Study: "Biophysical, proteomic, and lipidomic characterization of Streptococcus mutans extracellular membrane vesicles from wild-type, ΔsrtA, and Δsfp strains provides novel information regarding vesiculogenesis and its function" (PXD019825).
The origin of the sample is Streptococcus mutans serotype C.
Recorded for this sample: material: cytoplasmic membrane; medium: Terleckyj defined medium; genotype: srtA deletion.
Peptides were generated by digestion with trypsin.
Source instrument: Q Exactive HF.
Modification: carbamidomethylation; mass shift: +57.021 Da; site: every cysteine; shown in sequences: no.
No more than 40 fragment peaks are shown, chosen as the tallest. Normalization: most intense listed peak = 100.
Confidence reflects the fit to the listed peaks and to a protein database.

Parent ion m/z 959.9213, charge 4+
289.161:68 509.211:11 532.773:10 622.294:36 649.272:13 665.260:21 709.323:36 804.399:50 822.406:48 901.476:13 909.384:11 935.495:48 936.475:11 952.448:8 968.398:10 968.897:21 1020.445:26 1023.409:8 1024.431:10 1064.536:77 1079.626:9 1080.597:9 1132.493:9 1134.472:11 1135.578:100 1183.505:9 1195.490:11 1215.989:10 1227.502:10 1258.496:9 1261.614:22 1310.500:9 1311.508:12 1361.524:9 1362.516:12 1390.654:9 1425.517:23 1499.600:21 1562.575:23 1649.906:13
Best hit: AANDHLSILEAWSYNDTPYLHDDGDNM[Oxidation]INMDNR (medium, 75%) or AANDHLSILEAWSYNDTPYLHDDGDNMINM[Oxidation]DNR (very low, 20%)
Source protein: Glucosyltransferase-SI (gtfC, P13470); Protein positions: 506-538; Observed mass: 3835.656 Da
Fragment assignments (top candidate): b11 at 1135.578 | b10 at 1064.536 | y2 at 289.161 | b8-H2O at 804.399 | b8 at 822.406 | b9 at 935.495 | b6 at 622.294 | b7 at 709.323 | y12 at 1425.517 | y13 at 1562.575 | y16(2+) 13C at 968.897 | y25-NH3(2+) at 1499.600 | y5 at 649.272 | y11 13C at 1311.508 | y10 at 1195.490 | b5 at 509.211 | y7 at 909.384 | y16(2+) at 968.398 | b10(2+) at 532.773 | y21(2+) at 1258.496 | y11 at 1310.500 | b31(3+) at 1183.505 | b13-H2O at 1390.654